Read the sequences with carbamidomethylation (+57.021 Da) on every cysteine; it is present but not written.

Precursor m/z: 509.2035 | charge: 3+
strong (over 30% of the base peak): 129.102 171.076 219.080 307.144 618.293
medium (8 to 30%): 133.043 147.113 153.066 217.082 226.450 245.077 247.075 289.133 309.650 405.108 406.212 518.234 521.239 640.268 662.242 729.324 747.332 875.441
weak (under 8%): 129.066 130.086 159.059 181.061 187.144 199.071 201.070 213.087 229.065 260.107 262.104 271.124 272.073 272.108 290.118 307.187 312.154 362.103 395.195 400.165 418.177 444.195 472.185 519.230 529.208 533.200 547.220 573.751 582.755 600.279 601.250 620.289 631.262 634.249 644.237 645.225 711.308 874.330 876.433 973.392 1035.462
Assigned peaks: y1 = 147.113, y2 = 307.144, y3 = 406.212, y4 = 521.239, y5 = 618.293, y5^2 = 309.650, y6 = 747.332, y8 = 1035.462, y8^2 = 518.234, y9^2 = 582.755, y10^2 = 640.268, b2 = 247.075, b3 = 362.103, y1-18 = 129.102, y1-17 = 130.086, y2-18 = 289.133, y2-17 = 290.118, y5-18 = 600.279, y6-18 = 729.324, y9-18^2 = 573.751, y10-18^2 = 631.262, b2-18 = 229.065, a2 = 219.080, int(PD) = 213.087, int(DE-28) = 217.082, int(DE) = 245.077, int(VC) = 260.107, int(PDV) = 312.154, int(ECK-18) = 400.165, int(DEC) = 405.108, int(ECK) = 418.177, int(PDVC) = 472.185, int(DECK) = 533.200, int(ECKE) = 547.220, Imm-C(cam) = 133.043
Rank 1: DMDECKEPDVCK
Est. probability: 99%
Mods: only the fixed ones
Calculated monoisotopic mass: 1524.5895 Da
Share of listed intensity explained: 68%
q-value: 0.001
From protein: Fibrillin-1 (FBN1, P35555)
Residues: 2127-2138
Organism: Homo sapiens
Specificity: one end was not made by the enzyme
Order not fixed by the main ion series: D1-M2, C5-K6

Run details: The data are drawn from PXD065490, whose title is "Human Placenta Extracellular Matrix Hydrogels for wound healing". The specimen is from Homo sapiens. Placental ECM proteins extracted, trypsin digested, C18 desalted; label-free reverse-phase nanoLC (Vanquish Neo) on Orbitrap Exploris 480 with FAIMS Pro. The proteins were cleaved with trypsin. What were the spectra measured on? Orbitrap Exploris 480.